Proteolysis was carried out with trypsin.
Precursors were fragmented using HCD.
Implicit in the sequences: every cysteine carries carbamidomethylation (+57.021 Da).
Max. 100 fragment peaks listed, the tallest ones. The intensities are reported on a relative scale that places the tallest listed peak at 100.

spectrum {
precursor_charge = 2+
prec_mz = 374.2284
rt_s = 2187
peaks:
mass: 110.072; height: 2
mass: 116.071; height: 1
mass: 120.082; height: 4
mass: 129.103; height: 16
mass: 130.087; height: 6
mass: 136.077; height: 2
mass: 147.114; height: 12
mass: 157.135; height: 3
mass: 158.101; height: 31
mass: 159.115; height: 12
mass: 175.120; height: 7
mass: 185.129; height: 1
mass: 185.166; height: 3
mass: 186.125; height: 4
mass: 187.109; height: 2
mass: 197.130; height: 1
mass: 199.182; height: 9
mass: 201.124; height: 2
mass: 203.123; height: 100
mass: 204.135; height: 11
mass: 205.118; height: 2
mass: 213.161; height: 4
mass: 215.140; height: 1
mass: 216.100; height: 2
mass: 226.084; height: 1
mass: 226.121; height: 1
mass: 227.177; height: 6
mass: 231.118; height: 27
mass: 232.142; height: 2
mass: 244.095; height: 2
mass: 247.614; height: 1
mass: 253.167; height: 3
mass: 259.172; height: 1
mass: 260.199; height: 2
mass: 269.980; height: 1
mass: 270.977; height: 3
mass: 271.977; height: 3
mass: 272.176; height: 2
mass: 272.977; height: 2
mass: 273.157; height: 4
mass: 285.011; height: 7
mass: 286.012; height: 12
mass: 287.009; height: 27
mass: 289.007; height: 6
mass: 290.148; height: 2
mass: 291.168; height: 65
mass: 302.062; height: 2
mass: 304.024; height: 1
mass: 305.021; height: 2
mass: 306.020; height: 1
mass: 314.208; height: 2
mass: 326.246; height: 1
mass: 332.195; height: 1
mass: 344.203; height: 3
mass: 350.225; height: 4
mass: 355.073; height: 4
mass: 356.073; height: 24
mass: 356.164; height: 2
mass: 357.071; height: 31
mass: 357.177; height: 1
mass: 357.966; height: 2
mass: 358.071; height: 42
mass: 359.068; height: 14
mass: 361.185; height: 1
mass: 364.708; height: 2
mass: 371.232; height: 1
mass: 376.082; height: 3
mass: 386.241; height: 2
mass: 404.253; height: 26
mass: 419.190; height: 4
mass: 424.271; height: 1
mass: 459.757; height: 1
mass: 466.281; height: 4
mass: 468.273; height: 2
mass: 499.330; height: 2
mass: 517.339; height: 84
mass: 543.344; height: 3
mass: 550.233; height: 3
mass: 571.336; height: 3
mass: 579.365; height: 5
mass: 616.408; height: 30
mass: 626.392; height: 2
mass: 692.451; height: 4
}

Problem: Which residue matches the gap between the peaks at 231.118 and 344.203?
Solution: Gap 113.085: leucine or isoleucine (L/I), residue mass 113.084.

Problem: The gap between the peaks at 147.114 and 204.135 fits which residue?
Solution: Gap of 57.021 observed, consistent with residue mass 57.021 for glycine (G).

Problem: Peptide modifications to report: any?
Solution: The answer is no.

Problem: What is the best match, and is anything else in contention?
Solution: MVLISGK
Conf.: 0.99

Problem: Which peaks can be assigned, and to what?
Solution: 147.114 = y1; 204.135 = y2; 291.168 = y3; 404.253 = y4; 517.339 = y5; 259.172 = y5^2; 616.408 = y6; 231.118 = b2; 344.203 = b3; 129.103 = y1-H2O; 130.087 = y1-NH3; 186.125 = y2-H2O; 187.109 = y2-NH3; 273.157 = y3-H2O; 386.241 = y4-H2O; 499.330 = y5-H2O; 203.123 = a2; 185.166 = internal VL-CO; 199.182 = internal LI-CO; 201.124 = internal IS; 213.161 = internal VL; 227.177 = internal LI; 314.208 = internal LIS; 326.246 = internal VLI; 371.232 = internal LISG